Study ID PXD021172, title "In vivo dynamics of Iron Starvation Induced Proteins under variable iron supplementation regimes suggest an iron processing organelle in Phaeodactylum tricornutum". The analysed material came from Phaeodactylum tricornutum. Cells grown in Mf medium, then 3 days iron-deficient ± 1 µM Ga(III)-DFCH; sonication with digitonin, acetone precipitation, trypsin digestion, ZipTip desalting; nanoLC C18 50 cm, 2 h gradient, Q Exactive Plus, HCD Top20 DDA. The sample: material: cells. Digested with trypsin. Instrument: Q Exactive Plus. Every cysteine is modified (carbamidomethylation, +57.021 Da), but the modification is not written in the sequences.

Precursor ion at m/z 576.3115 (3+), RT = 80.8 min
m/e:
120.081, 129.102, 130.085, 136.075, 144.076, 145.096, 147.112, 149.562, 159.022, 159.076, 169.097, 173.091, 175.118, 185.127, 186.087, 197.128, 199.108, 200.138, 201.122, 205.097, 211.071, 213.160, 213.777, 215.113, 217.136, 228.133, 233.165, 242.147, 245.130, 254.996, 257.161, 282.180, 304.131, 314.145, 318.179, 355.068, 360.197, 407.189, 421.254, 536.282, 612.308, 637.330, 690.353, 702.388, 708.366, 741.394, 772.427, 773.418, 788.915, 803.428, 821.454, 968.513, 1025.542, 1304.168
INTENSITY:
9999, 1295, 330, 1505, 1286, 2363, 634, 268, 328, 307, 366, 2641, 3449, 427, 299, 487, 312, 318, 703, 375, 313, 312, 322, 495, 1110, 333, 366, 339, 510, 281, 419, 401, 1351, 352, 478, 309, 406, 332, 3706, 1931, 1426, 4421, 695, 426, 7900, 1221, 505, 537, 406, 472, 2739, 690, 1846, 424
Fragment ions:
120.081,imm F
708.366,y6
637.330,y5
421.254,y3
175.118,y1
821.454,y7
173.091,b2
145.096,a2
536.282,y4
1025.542,y9
741.394,b8-H2O
690.353,y6-H2O
968.513,y8
318.179,internal GFI
803.428,y7-H2O
185.127,internal LA
702.388,b7
257.161,y2-NH3
205.097,internal GF
Best candidate: TAM(ox)LAVVGFIATDFVR, 99%
Formula: C79H127N19O22S; Matched intensity: 71%; Bonds covered: 9 of 15; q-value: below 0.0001; Source protein: Protein fucoxanthin chlorophyll a/c protein (PTTT1_LOCUS15975, A0A8J9X5E0); Position in protein: 76-91; Measured neutral mass: 1725.913 Da; Order not shown by the fragments: T1-A2, M3-V7, F14-V15